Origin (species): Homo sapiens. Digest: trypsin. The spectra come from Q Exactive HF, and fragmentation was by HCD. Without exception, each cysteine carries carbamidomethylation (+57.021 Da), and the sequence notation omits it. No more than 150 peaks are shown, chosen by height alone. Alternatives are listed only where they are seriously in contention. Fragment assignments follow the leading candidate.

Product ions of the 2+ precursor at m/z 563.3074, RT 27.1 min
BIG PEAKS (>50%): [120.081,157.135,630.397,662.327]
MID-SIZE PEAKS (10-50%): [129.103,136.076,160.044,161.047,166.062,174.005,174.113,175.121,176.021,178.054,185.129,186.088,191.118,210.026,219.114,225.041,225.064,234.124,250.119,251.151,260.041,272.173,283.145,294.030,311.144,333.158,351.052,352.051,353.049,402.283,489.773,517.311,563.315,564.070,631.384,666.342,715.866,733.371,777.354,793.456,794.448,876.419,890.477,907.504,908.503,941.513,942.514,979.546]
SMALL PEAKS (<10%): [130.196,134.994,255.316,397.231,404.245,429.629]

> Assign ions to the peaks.
ion	m/z
y1 +R	175.121
y3 +KV	402.283
y4 +D	517.311
y5 +I	630.397
y6 +Y	793.456
y6++	397.231
y7 +N	907.504
y8++ +A	489.773
b2 +FA	219.114
b3 +N	333.158
y7-NH3	890.477
a2	191.118
imm(F)	120.081
imm(Y)	136.076
y7 isotope	908.503

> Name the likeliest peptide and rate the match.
{"FANYIDKVR": "99%"}